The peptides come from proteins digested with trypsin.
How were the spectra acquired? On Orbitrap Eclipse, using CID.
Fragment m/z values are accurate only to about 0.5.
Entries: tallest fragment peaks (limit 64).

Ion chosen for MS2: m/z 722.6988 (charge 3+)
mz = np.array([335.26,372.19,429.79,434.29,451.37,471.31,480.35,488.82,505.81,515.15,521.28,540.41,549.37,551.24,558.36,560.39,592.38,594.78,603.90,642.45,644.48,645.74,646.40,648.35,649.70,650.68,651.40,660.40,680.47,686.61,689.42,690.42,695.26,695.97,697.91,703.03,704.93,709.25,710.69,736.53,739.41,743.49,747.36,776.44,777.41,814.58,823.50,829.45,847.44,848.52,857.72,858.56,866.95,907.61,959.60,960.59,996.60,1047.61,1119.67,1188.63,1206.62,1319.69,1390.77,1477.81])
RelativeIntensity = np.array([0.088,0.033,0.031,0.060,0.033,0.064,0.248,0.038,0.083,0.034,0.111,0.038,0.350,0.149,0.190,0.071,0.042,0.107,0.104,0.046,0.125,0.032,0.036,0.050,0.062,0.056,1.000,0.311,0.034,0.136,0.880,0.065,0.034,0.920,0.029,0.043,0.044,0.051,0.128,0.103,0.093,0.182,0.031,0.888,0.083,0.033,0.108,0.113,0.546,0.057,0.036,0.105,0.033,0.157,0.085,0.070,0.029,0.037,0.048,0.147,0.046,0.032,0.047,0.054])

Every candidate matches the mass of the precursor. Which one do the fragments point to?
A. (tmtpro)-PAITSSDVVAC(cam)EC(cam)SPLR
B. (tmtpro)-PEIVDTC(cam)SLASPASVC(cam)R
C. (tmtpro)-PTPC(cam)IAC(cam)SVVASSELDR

B
Count the b and y ions that match: 1 for A, 20 for B and 1 for C.

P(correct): 0.99
Matched peaks: y2 (335.26); y3 (434.29); y4 (521.28); y5 (592.38); y6 (689.42); y7 (776.44); y8 (847.44); y10 (1047.61); b3 (644.48); b4 (743.49); b5 (858.56); b6 (959.60); b7 (1119.67); b8 (1206.62); b8^2 (603.90); b9 (1319.69); b9^2 (660.40); b10 (1390.77); b10^2 (695.97); b11 (1477.81); b11^2 (739.41); b13^2 (823.50); b14^2 (866.95); b16^2 (996.60); y8-H2O (829.45); b8-H2O (1188.63); b8-H2O^2 (594.78); b9-H2O^2 (651.40); b13-H2O^2 (814.58); b15-H2O^2 (907.61); y6 M+1 (690.42); y7 M+1 (777.41); y8 M+1 (848.52)